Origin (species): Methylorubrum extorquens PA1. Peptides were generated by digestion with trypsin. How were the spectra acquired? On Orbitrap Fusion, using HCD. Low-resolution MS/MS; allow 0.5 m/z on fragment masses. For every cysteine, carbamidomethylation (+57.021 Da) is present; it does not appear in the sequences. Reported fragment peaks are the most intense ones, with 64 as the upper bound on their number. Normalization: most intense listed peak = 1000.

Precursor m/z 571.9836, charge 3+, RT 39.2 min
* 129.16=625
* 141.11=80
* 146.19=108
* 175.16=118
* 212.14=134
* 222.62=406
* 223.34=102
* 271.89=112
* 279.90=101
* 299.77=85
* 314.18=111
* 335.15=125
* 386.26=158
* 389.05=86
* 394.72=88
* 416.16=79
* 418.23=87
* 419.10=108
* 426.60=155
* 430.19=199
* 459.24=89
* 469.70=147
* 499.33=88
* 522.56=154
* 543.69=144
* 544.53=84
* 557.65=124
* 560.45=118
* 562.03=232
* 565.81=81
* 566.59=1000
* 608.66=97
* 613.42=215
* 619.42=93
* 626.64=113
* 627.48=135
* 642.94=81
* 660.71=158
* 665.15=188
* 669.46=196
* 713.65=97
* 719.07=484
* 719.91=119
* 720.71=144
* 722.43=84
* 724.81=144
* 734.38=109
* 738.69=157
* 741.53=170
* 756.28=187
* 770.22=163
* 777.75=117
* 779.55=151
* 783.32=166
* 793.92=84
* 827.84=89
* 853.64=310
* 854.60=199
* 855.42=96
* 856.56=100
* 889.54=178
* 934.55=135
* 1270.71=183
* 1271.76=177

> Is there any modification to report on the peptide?
No.

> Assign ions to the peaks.
y(1) = 175.16; y(3)²⁺ = 222.62; y(7)²⁺ = 430.19; y(11)²⁺ = 608.66; y(12)²⁺ = 665.15; y(13)²⁺ = 722.43; y(14)²⁺ = 779.55; b(3) = 386.26; b(4) = 499.33; b(5)²⁺ = 299.77; b(6) = 669.46; b(7) = 756.28; b(12) = 1270.71; y(5)-NH3 = 613.42; y(6)-NH3 = 741.53; a(1) = 129.16; b(12) isotope = 1271.76

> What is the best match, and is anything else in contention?
RNDLVASVTQADIRR
Estimated confidence: confident, 99%